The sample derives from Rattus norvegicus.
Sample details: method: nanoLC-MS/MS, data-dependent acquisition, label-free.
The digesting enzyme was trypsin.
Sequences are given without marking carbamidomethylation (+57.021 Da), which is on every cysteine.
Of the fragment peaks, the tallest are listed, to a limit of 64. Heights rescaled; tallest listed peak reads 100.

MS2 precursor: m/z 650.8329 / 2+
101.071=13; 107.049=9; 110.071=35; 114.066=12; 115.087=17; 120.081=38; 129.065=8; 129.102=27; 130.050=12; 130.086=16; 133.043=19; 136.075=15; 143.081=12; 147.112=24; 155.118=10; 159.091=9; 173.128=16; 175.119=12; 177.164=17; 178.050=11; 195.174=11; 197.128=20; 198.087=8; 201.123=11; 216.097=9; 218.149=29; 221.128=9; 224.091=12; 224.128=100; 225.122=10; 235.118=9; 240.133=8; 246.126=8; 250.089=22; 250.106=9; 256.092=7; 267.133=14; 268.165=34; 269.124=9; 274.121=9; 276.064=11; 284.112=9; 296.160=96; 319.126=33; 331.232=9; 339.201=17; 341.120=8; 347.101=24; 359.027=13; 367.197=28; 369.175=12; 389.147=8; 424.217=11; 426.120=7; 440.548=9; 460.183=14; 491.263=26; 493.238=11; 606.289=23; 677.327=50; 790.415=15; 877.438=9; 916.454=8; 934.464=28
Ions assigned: 147.112 y1, 218.149 y2, 331.232 y3, 491.263 y4, 606.289 y5, 677.327 y6, 790.415 y7, 877.438 y8, 934.464 y9, 225.122 b2, 296.160 b3, 367.197 b4, 424.217 b5, 129.102 y1-18, 130.086 y1-17, 201.123 y2-17, 916.454 y9-18, 493.238 b6-18, 197.128 a2, 268.165 a3, 339.201 a4, 198.087 int. AGS-18, 216.097 int. AGS, 347.101 int. ADC, 389.147 int. DCL, 460.183 int. IADC, 101.071 immonium Q, 133.043 immonium C(cam)
Top candidate: (-17.03)-QLAAGSIADCLAK
Estimated confidence: 99%
PTMs: cyclisation to pyroglutamate on the N-terminus; Calculated monoisotopic mass: 1299.6493 Da; Mass error: +1.5 ppm; Bonds covered: 11 of 12; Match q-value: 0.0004; Protein: Plasminogen (Plg, Q01177); Position in protein: 40-52; Protein's organism: Rattus norvegicus; Neutral mass: 1299.651 Da